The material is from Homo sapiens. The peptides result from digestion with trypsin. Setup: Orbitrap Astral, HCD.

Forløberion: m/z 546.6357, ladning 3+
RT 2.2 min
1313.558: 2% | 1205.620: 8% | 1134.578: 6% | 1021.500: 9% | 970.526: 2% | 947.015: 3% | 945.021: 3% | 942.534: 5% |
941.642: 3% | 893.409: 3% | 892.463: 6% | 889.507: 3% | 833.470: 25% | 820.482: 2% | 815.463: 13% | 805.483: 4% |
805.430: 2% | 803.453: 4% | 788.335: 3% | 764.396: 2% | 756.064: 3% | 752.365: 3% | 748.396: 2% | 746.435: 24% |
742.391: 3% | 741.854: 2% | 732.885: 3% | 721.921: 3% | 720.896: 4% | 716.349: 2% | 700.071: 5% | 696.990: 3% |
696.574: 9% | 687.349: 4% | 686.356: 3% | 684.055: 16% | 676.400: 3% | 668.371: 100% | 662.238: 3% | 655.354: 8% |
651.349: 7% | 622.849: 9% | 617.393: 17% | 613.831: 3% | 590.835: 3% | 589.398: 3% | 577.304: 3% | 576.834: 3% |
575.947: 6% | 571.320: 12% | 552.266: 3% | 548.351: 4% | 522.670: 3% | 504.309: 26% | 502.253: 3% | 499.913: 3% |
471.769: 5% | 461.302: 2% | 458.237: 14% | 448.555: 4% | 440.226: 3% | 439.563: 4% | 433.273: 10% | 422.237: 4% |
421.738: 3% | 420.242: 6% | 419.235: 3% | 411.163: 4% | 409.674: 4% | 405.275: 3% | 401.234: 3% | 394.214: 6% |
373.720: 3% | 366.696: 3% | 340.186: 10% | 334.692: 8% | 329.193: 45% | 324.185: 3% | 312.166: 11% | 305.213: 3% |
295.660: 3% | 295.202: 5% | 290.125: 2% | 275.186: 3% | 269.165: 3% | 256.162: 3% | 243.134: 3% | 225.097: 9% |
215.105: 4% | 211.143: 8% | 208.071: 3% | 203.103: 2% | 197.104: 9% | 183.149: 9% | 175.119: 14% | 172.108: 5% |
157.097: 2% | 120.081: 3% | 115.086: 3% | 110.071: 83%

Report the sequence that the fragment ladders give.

The precursor m/z of 546.6357 at charge 3+ translates to a neutral mass of 1636.885 Da.

y series from the C-terminal end, starting value H2O + H+ (19.018):
y1 175.119: +156.101 = R
y3 329.193: +154.074 = a gap (could be G + P, in either order)
y4 458.237: +129.044 = E
y5 571.320: +113.083 = L/I
y6 668.371: +97.051 = P
y7 805.430: +137.059 = H
y8 892.463: +87.033 = S
y9 1021.500: +129.037 = E
y10 1134.578: +113.078 = L/I
y11 1205.620: +71.042 = A
What is left from the last y ion to MH+: 432.27 = Q with the terminal +304.21

Series: b; read from: N-terminus; start: a proton (1.007):
b1 433.273: +432.266 = Q with the terminal +304.21
b2 504.309: +71.036 = A
b3 617.393: +113.084 = L/I
b4 746.435: +129.042 = E
b5 833.470: +87.035 = S
b6 970.526: +137.056 = H

Partial sequence: (+304.21)-QALESHPLE{154.074}R. Each L may be isoleucine.

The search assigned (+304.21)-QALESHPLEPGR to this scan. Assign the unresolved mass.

PG weighs 154.074, for the gap of 154.074.
Total: 1636.886 Da calculated, 1636.885 Da from the precursor.

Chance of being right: 0.99
Fragment matches:
- 110.07: immonium H
- 175.12: y1
- 183.15: internal-PL-CO
- 197.10: internal-SH-CO
- 211.14: internal-PL
- 225.10: internal-SH
- 243.13: internal-LE
- 305.21: tag ion
- 312.17: y3-NH3
- 329.19: y3
- 334.69: y6^2+
- 340.19: internal-PLE
- 394.21: y7-H2O^2+
- 405.28: a1
- 433.27: b1
- 440.23: y4-H2O
- 458.24: y4
- 502.25: y9-H2O^2+
- 504.31: b2
- 571.32: y5
- 589.40: a3
- 590.84: b8^2+
- 617.39: b3
- 651.35: y6-NH3
- 655.35: b9^2+
- 668.37: y6
- 746.44: b4
- 805.43: y7
- 815.46: b5-H2O
- 833.47: b5
- 892.46: y8
- 942.53: a6
- 970.53: b6
- 1021.50: y9
- 1134.58: y10
- 1205.62: y11